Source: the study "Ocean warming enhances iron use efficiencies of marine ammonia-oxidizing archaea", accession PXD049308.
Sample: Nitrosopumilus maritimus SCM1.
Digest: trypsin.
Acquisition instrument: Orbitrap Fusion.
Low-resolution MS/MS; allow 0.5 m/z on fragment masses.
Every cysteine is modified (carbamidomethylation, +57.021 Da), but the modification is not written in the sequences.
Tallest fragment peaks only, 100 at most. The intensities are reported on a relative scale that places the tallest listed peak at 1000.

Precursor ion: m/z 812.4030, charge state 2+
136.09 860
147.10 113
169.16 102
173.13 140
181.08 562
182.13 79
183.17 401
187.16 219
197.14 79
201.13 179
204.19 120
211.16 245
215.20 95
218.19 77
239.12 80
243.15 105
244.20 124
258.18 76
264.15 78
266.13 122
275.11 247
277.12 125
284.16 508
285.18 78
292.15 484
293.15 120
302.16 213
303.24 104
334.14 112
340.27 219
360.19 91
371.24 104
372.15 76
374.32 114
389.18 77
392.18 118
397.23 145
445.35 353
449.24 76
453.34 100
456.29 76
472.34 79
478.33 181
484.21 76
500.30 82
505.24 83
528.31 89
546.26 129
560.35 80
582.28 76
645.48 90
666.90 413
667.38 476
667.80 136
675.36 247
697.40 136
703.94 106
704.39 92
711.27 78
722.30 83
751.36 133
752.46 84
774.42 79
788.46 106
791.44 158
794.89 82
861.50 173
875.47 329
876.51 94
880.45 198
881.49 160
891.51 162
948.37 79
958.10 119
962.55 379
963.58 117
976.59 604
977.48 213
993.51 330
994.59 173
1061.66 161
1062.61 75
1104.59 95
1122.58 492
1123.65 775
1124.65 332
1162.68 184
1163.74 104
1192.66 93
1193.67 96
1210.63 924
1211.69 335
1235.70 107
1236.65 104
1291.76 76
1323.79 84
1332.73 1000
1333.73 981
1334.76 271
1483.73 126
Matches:
1. YQPIELEDMSSLAK, 99%
Elemental formula: C71H114N16O25S
Theoretical neutral mass: 1622.7862 Da
Mass error: +3.2 ppm
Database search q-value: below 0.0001
Species: Nitrosopumilus maritimus
Neutral mass: 1622.791 Da
Residues whose order the peaks leave open: Y1-Q2, D8-M9, S10-L12
Annotation:
1332.73 y12
1333.73 y12 isotope
1122.58 y10
292.15 b2
666.90 y12^2
993.51 y9
275.11 b2-NH3
880.45 y8
201.13 y2-NH3
994.59 y9 isotope
751.36 y7
147.10 y1
1235.70 y11
1236.65 y11 isotope
371.24 b3-H2O
1104.59 y10-H2O
752.46 y7 isotope
505.24 y5
264.15 a2
218.19 y2
389.18 b3
484.21 b4-H2O